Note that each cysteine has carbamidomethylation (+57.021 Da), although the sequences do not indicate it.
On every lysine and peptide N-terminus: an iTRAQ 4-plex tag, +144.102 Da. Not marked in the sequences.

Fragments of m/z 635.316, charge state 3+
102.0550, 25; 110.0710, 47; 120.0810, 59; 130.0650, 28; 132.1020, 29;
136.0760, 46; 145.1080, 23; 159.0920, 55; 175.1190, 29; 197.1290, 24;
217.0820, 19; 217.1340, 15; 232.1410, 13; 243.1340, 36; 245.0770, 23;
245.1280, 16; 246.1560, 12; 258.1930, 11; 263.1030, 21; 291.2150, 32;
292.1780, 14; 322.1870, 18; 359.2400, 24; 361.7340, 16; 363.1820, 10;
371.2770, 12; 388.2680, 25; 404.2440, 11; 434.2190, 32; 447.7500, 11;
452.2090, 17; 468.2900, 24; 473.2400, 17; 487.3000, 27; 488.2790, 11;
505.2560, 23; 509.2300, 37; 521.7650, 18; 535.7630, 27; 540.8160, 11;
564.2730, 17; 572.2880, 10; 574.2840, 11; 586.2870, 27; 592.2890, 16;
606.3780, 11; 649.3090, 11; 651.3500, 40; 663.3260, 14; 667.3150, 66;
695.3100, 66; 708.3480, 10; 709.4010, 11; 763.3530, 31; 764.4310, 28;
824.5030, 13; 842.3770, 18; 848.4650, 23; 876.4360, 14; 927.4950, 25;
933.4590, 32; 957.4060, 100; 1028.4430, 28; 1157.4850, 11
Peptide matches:
#1 SMAASGNLGHTPFLDEL	99%
Molecular formula: C80[13C]3H130N21[15N]O27S
Measured neutral mass: 1902.926 Da
Residues the ladder does not order: P12-F13, L14-E16
Assignments:
102.0550, 25 immonium E; 110.0710, 47 immonium H; 120.0810, 59 immonium F; 130.0650, 28 ?; 132.1020, 29 y1;
136.0760, 46 ?; 145.1080, 23 whole tag; 159.0920, 55 ?; 175.1190, 29 ?; 197.1290, 24 ?;
217.0820, 19 ?; 217.1340, 15 ?; 232.1410, 13 b1; 243.1340, 36 y2-H2O; 245.0770, 23 ?;
245.1280, 16 ?; 246.1560, 12 ?; 258.1930, 11 ?; 263.1030, 21 ?; 291.2150, 32 ?;
292.1780, 14 ?; 322.1870, 18 ?; 359.2400, 24 ?; 361.7340, 16 ?; 363.1820, 10 b2;
371.2770, 12 ?; 388.2680, 25 ?; 404.2440, 11 ?; 434.2190, 32 b3; 447.7500, 11 ?;
452.2090, 17 ?; 468.2900, 24 ?; 473.2400, 17 PFLD internal; 487.3000, 27 ?; 488.2790, 11 ?;
505.2560, 23 b4; 509.2300, 37 ?; 521.7650, 18 ?; 535.7630, 27 b10(2+); 540.8160, 11 ?;
564.2730, 17 ?; 572.2880, 10 ?; 574.2840, 11 b5-H2O; 586.2870, 27 b11(2+); 592.2890, 16 b5;
606.3780, 11 ?; 649.3090, 11 b6; 651.3500, 40 ?; 663.3260, 14 ?; 667.3150, 66 ?;
695.3100, 66 ?; 708.3480, 10 b13(2+); 709.4010, 11 ?; 763.3530, 31 b7; 764.4310, 28 ?;
824.5030, 13 ?; 842.3770, 18 ?; 848.4650, 23 ?; 876.4360, 14 b8; 927.4950, 25 ?;
933.4590, 32 b9; 957.4060, 100 ?; 1028.4430, 28 ?; 1157.4850, 11 ?

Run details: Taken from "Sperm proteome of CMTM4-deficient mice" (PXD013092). Derived from Mus musculus. Proteolysis was carried out with trypsin. Instrument for these spectra: Q Exactive.